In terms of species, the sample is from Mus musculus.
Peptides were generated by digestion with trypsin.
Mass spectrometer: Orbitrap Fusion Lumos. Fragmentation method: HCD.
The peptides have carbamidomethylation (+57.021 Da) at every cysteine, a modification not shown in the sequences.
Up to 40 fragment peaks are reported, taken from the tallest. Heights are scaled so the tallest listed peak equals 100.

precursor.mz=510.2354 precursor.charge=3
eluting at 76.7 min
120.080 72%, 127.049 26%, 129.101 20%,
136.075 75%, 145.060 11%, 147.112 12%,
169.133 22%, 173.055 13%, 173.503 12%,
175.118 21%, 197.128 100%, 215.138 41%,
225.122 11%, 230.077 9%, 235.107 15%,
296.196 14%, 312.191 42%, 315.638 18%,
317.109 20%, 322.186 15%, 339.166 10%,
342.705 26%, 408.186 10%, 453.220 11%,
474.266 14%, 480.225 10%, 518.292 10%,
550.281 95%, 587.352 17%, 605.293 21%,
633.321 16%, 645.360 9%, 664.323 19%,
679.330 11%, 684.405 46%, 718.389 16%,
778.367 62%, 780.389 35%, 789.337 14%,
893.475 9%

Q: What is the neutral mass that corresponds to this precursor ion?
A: 1527.684 Da, i.e. (m/z − 1.00728) × 3.

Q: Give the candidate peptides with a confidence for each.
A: GDFSNDIFDNKEK (firm, 99%)

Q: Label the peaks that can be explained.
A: imm F at 120.080 | y1-H2O+ at 129.101 | a2+ at 145.060 | y1+ at 147.112 | b2+ at 173.055 | y4+ at 518.292 | y10++ at 605.293 | y5+ at 633.321 | y6+ at 780.389 | y7+ at 893.475